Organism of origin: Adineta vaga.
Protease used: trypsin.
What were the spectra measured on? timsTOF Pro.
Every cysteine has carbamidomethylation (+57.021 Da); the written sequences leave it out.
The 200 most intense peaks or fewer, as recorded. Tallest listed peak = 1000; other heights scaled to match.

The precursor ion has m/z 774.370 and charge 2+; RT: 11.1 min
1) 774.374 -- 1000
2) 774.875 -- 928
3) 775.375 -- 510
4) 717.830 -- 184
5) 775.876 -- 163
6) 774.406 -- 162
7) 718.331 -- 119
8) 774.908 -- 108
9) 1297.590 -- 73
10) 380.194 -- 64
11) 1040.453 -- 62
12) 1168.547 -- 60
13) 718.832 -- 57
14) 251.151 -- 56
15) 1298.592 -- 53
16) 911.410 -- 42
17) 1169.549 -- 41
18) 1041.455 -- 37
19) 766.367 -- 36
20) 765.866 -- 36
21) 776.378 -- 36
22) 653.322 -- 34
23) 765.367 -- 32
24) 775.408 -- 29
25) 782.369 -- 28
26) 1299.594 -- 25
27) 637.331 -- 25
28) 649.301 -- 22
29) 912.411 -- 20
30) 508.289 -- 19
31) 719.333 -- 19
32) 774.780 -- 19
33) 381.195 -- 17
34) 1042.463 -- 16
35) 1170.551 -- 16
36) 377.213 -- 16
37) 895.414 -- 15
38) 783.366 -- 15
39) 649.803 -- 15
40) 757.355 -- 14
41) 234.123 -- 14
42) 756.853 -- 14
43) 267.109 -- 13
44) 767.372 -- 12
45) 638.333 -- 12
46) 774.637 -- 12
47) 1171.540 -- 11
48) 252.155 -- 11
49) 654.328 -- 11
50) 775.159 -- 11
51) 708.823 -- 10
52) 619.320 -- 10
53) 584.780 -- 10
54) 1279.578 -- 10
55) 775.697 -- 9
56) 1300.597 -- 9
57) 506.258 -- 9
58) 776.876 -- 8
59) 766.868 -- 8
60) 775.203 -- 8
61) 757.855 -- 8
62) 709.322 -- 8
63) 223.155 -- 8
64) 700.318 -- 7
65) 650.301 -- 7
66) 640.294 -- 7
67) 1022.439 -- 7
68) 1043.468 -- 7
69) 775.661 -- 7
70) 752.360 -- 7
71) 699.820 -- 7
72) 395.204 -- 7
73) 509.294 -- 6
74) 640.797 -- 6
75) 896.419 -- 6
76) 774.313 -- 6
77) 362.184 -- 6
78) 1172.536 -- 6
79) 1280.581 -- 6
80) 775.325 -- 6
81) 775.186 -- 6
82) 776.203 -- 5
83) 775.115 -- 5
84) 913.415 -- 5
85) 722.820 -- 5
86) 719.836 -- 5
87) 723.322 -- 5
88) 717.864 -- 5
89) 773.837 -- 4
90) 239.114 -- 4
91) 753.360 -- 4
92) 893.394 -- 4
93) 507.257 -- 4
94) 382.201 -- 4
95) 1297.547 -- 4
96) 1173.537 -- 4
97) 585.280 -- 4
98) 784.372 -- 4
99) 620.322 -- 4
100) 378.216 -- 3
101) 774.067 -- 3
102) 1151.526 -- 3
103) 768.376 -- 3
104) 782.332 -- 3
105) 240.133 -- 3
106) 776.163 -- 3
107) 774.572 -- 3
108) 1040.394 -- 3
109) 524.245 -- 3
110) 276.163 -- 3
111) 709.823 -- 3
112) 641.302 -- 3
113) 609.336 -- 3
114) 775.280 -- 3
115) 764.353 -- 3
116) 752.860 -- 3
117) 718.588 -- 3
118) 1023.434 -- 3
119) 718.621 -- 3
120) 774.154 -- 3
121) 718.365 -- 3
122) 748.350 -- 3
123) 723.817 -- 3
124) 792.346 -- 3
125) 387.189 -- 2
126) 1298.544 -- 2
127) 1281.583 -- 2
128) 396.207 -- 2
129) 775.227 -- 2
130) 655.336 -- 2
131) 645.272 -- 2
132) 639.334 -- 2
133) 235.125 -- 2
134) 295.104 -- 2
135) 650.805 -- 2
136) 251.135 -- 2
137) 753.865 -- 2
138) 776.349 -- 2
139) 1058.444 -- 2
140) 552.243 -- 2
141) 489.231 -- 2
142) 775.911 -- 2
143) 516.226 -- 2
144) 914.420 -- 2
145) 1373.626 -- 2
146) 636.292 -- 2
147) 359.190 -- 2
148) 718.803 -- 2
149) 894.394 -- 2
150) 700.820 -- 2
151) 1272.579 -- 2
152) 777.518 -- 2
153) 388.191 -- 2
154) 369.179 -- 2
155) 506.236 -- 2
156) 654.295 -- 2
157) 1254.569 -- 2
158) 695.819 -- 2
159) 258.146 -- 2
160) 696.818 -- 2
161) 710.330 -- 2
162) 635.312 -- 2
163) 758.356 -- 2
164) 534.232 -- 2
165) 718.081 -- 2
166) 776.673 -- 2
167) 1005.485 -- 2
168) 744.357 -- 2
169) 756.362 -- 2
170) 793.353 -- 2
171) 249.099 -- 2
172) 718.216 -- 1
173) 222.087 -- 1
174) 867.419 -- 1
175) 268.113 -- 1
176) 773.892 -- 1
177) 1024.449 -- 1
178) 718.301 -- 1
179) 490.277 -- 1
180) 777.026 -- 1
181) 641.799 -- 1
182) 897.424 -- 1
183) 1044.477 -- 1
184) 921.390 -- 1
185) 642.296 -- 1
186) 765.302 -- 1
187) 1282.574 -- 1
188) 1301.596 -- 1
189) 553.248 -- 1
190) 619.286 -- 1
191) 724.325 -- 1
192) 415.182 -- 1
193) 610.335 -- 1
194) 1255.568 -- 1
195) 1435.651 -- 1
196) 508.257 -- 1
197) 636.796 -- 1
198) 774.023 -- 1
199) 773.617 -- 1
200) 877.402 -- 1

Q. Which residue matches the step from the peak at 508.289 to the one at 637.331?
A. Gap of 129.042 observed, consistent with residue mass 129.043 for glutamate (E).

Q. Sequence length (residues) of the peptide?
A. It has 12 residues.

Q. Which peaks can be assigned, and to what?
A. 774.37: precursor++, 717.83: y11++, 1297.59: y10, 380.19: b3, 1040.45: y8, 1168.55: y9, 251.15: b2, 1298.59: y10 iso1, 911.41: y7, 1169.55: y9 iso1, 1041.46: y8 iso1, 766.37: precursor-NH3++ iso1, 765.87: precursor-NH3++, 653.32: y5, 765.37: precursor-H2O++, 782.37: y6, 1299.59: y10 iso2, 637.33: b5, 649.30: y10++, 912.41: y7 iso1, 508.29: b4, 381.20: b3 iso1, 1042.46: y8 iso2, 1170.55: y9 iso2, 377.21: y3, 895.41: b7, 783.37: y6 iso1, 649.80: y10++ iso1, 267.11: HE internal, 767.37: precursor-NH3++ iso3, 638.33: b5 iso1, 252.16: b2 iso1, 654.33: y5 iso1, 708.82: y11-H2O++, 619.32: b5-H2O, 584.78: y9++, 1279.58: y10-H2O, 1300.60: y10 iso3, 506.26: y4, 766.87: precursor-NH3++ iso2, 709.32: y11-H2O++ iso1, 223.16: a2, 650.30: y10++ iso2, 640.29: y10-H2O++, 1022.44: y8-H2O, 1043.47: y8 iso3, 395.20: HEK internal, 509.29: b4 iso1, 640.80: y10-H2O++ iso1, 896.42: b7 iso1, 362.18: b3-H2O, 1280.58: y10-H2O iso1, 913.42: y7 iso2, 239.11: HE-CO internal, 893.39: y7-H2O, 507.26: y4 iso1, 382.20: b3 iso2, 585.28: y9++ iso1, 784.37: y6 iso2, 620.32: b5-H2O iso1, 378.22: y3 iso1, 1151.53: y9-NH3, 240.13: EK-H2O internal, 524.25: HEKE internal, 276.16: y2, 709.82: y11-H2O++ iso2, 641.30: y10-H2O++ iso2, 609.34: a5, 764.35: y6-H2O, 1023.43: y8-H2O iso1, 387.19: EKE internal, 1281.58: y10-H2O iso2, 396.21: HEK internal iso1, 655.34: y5 iso2, 639.33: b5 iso2, 650.81: y10++ iso3, 489.23: y4-NH3, 914.42: y7 iso3, 1373.63: b11, 636.29: y5-NH3, 894.39: y7-H2O iso1, 1272.58: b10, 369.18: EKE-H2O internal, 1254.57: b10-H2O, 258.15: EK internal, 710.33: y11-H2O++ iso3, 635.31: y5-H2O, 249.10: HE-H2O internal, 867.42: a7, 268.11: HE internal iso1, 490.28: b4-H2O, 641.80: y10-H2O++ iso3, 897.42: b7 iso2, 610.34: a5 iso1, 1255.57: b10-H2O iso1, 508.26: y4 iso2, 877.40: b7-H2O

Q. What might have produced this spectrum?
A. {"IHEKEEEFETTR": "99%"}

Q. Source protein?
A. Myosin heavy chain (EDS130_LOCUS11407, A0A814BX04, Adineta ricciae), residues 1577 to 1588; the same sequence is also encoded elsewhere (other genes: 13).

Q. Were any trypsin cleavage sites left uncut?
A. Yes, 1; the enzyme did not cut after K4.

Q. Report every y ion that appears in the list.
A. y2, y3, y4, y5, y6, y7, y8, y9, y10 and y11.

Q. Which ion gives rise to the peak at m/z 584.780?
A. Peak m/z 584.780 -> y9++: the last 9 residues (KEEEFETTR), charge 2+.